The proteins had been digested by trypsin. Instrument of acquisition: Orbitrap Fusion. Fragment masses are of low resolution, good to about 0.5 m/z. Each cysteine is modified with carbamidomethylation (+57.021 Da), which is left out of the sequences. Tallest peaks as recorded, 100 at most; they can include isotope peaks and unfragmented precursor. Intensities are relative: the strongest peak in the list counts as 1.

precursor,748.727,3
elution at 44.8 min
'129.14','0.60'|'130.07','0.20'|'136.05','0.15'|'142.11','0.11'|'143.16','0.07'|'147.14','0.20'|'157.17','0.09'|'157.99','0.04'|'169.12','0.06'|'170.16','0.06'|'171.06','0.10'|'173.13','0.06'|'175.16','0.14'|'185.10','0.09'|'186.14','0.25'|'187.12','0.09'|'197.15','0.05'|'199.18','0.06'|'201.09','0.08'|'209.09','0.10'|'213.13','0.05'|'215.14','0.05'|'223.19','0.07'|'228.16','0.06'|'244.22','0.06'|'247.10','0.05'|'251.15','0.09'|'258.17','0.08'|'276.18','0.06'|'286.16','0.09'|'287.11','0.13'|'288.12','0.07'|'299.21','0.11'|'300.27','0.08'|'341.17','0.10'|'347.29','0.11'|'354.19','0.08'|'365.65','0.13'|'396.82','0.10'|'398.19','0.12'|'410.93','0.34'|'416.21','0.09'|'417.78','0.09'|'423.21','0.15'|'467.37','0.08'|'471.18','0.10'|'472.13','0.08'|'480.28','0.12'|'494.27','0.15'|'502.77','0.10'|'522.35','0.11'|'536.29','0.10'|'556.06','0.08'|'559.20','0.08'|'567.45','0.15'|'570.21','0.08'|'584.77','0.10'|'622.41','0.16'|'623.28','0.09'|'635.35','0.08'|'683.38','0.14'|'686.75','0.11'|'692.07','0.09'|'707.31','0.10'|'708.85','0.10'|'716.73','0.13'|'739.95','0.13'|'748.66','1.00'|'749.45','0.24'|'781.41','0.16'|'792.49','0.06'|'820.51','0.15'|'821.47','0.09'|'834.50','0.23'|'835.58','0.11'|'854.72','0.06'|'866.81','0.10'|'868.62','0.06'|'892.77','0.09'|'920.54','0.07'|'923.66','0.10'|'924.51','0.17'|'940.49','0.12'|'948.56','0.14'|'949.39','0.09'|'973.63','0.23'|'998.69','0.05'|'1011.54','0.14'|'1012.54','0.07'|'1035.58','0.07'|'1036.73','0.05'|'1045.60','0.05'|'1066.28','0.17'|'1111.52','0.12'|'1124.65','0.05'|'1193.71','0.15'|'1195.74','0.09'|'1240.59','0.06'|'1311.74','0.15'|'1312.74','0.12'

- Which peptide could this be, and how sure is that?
  IGKVDAVHIAEYNPDKFAEK
Probability: 99%

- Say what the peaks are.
  129.14: y1-H2O
410.93: b8++
973.63: y17++
834.50: y7
147.14: y1
1066.28: y19++
622.41: y5
781.41: y13++
1311.74: y11
136.05: immonium Y
567.45: b11++ or b6-NH3
494.27: y4
820.51: b8
683.38: b7
948.56: y8
1111.52: y9
1312.74: y11 isotope
299.21: b3
347.29: y3
835.58: y7 isotope
502.77: b10++
171.06: b2
821.47: b8 isotope
949.39: y8 isotope
417.78: y7++
467.37: b9++
258.17: y2-H2O
276.18: y2
1240.59: y10
792.49: a8